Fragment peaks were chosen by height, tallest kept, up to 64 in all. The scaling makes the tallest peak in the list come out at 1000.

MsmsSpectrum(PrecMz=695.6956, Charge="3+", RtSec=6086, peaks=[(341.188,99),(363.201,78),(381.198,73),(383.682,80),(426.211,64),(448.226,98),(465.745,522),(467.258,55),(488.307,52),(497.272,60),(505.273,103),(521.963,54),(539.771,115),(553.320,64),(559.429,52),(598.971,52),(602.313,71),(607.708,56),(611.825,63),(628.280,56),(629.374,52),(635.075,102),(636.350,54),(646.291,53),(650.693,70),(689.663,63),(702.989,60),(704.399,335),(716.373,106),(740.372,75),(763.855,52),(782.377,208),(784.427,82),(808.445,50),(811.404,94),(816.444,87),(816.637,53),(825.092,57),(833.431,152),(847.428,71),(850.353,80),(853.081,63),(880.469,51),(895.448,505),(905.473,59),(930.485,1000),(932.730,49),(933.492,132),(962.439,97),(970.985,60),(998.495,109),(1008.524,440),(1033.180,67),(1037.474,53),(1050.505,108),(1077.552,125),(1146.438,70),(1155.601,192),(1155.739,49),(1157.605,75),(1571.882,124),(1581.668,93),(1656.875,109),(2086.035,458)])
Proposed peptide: KSDPEGPALLFPESELSIR (probable)
Mods: none
Theoretical neutral mass: 2084.0790 Da
Error: -6.7 ppm
Explained intensity: 43%
Cleavages seen: 5 of 18
Protein match: Zinc transporter ZIP11 (SLC39A11, Q8N1S5)
Taxon: Homo sapiens
Peaks accounted for: 448.226 b9++ | 465.745 y8++ | 704.399 y6+ | 833.431 y7+ | 895.448 b9+ | 930.485 y8+ | 1008.524 b10+ | 1077.552 y9+ | 1155.601 b11+

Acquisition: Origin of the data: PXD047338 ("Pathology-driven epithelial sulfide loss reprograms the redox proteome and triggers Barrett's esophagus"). Species: Homo sapiens. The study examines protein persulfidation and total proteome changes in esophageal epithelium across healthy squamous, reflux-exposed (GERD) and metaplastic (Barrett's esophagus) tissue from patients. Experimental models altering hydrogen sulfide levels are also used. Conditions of this sample: material: esophageal biopsy. Protein cleavage by trypsin. Run on timsTOF Pro 2.